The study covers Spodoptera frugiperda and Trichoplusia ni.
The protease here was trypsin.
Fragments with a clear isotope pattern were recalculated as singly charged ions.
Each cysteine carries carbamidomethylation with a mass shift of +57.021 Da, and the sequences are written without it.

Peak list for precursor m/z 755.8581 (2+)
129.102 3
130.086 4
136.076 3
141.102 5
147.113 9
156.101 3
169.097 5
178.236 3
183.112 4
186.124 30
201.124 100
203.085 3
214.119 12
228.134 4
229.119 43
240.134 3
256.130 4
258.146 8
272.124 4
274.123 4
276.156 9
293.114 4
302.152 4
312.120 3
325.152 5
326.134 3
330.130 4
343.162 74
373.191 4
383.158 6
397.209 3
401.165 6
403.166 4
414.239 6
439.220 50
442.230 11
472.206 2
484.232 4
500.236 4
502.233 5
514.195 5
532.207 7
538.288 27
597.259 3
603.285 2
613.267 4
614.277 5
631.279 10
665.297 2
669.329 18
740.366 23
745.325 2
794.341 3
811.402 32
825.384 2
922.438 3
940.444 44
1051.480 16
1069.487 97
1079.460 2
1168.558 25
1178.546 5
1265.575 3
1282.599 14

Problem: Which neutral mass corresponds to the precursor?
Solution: First m/z − 1.00728, then × 2: 1509.702 Da.

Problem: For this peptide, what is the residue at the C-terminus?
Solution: It is lysine (K).

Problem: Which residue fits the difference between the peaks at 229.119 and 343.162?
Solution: The observed gap, 114.043, agrees with the residue mass of asparagine (N), 114.043.

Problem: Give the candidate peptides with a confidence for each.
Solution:
#1 DINVEEAAMVYEK - 0.99

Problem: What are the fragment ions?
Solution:
201.124	a2
1069.487	y9
343.162	b3
439.220	y3
940.444	y8
229.119	b2
811.402	y7
186.124	int. NV-CO
538.288	y4
1168.558	y10
740.366	y6
669.329	y5
1051.480	y9-H2O
1282.599	y11
214.119	int. NV
442.230	b4
276.156	y2
147.113	y1
258.146	y2-H2O
401.165	int. EEAA
325.152	b3-H2O
272.124	int. EAA
330.130	int. EEA
403.166	int. EAAM
228.134	int. IN
373.191	int. AAMV
130.086	y1-NH3
274.123	int. AAM
302.152	int. AMV
293.114	int. YE
922.438	y8-H2O
312.120	int. EEA-H2O
136.076	Y immonium
1265.575	y11-NH3
129.102	y1-H2O
203.085	int. AM
326.134	b3-NH3
472.206	int. NVEE

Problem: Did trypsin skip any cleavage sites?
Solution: The peptide contains none.

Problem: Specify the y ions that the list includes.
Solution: y1, y2, y3, y4, y5, y6, y7, y8, y9, y10 and y11.

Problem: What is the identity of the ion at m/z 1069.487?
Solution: m/z 1069.487 is y9: the last 9 residues (EEAAMVYEK), charge 1+.

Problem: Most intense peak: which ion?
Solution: It is a2 at m/z 201.124: the first 2 residues (DI), charge 1+, minus CO.